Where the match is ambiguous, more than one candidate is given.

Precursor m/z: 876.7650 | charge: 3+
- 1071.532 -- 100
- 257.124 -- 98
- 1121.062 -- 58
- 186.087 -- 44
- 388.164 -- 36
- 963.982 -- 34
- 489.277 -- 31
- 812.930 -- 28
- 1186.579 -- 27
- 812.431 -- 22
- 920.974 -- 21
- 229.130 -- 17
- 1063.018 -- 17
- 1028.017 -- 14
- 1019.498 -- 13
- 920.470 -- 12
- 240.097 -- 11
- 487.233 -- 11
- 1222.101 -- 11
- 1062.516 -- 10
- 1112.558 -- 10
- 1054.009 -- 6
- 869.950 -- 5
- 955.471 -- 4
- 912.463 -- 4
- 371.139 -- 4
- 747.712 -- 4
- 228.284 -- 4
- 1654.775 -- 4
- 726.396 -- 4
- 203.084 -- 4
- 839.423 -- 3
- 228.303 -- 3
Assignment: NAAMVSQSTDATHALRVEAADLSNR (confidence 99%)
Calculated mass: 2627.2722 Da; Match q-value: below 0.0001; Residues whose order the peaks leave open: N1-A2, A11-T12, H13-D21, L22-R25
Ion assignments: 186.087 (b_2+), 203.084 (int AM), 229.130 (a_3+), 240.097 (b_3-NH3+), 257.124 (b_3+), 371.139 (b_4-NH3+), 388.164 (b_4+), 487.233 (b_5+), 489.277 (y_4+), 726.396 (y_13++), 812.431 (y_15++), 812.930 (y_15++ isotope), 869.950 (y_16++), 920.470 (y_17++), 920.974 (y_17++ isotope), 955.471 (y_18-NH3++), 963.982 (y_18++), 1019.498 (y_19-NH3++), 1028.017 (y_19++), 1062.516 (y_20-H2O++), 1063.018 (y_20-NH3++), 1071.532 (y_20++), 1112.558 (y_21-NH3++), 1121.062 (y_21++), 1186.579 (y_22++), 1222.101 (y_23++)

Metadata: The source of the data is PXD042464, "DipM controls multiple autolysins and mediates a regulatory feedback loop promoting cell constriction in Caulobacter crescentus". Organism(s): Caulobacter vibrioides. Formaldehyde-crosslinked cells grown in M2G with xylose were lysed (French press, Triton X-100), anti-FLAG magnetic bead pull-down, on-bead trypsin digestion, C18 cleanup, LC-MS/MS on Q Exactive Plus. Sample details: strain: NA1000 derivative; material: cells; extract: anti-FLAG co-immunoprecipitation after formaldehyde crosslinking. The digest was prepared with trypsin. The measurements used Q Exactive Plus as the mass spectrometer and HCD for fragmentation.